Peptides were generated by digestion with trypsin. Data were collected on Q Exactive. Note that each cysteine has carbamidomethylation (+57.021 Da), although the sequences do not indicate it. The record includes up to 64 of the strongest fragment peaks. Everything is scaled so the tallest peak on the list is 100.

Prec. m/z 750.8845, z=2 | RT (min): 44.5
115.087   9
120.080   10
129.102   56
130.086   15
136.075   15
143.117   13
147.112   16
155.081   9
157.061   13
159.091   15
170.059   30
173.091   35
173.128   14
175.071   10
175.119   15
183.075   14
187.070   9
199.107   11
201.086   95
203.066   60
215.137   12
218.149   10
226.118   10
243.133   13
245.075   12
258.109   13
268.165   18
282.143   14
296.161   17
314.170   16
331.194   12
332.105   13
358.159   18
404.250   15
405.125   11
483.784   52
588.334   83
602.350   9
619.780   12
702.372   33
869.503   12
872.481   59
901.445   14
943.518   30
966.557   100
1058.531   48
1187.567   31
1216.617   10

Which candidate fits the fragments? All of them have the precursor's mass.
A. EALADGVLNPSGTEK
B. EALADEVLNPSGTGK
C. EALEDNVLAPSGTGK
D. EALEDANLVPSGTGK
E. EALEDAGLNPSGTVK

EALEDAGLNPSGTVK, choice E. Totals of matched b and y ions: 4 for A, 5 for B, 6 for C, 7 for D and 9 for E.

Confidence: high, 90%
Peak annotations: 129.102: y1-H2O, 130.086: y1-NH3, 147.112: y1, 173.091: a2, 183.075: b2-H2O, 187.070: int. DA, 201.086: b2, 215.137: int. LE-CO, 243.133: int. LE, 245.075: int. ED, 296.161: b3-H2O, 314.170: b3, 358.159: int. LED, 404.250: y4, 588.334: y6, 702.372: y7, 872.481: y9, 943.518: y10, 1058.531: y11